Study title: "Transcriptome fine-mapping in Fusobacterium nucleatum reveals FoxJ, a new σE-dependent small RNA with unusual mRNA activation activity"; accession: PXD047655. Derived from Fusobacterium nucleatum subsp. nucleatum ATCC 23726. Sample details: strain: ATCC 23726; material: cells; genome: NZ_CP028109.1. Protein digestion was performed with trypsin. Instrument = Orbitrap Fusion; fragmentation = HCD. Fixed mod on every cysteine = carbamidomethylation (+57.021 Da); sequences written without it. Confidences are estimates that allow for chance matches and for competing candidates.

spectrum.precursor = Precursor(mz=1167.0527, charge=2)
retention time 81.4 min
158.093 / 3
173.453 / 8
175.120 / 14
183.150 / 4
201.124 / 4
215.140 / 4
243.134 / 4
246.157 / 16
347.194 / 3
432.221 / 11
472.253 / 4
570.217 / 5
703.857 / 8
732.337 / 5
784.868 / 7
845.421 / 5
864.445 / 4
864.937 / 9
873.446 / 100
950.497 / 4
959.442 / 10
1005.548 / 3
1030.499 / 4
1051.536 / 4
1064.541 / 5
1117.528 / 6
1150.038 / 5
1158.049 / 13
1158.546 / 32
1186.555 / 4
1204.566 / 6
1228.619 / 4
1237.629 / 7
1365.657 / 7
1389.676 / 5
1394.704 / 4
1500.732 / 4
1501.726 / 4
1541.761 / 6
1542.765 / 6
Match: QNTEDPLEGERNYLLEGEAR
Confidence: 90%
Molecular formula: C97H153N29O38 | Theoretical neutral mass: 2332.0931 Da | Error: -1.0 ppm | Bond coverage: 7 of 19
Peaks accounted for: 158.093 = y1-NH3, 175.120 = y1, 215.140 = internal-LE-CO, 243.134 = internal-LE, 246.157 = y2, 432.221 = y4, 570.217 = b5-H2O, 703.857 = y12²⁺, 864.445 = y15-H2O²⁺, 864.937 = y15-NH3²⁺, 873.446 = y15²⁺, 950.497 = y8, 1064.541 = y9, 1158.049 = prec-H2O²⁺, 1158.546 = prec-NH3²⁺, 1389.676 = y12-NH3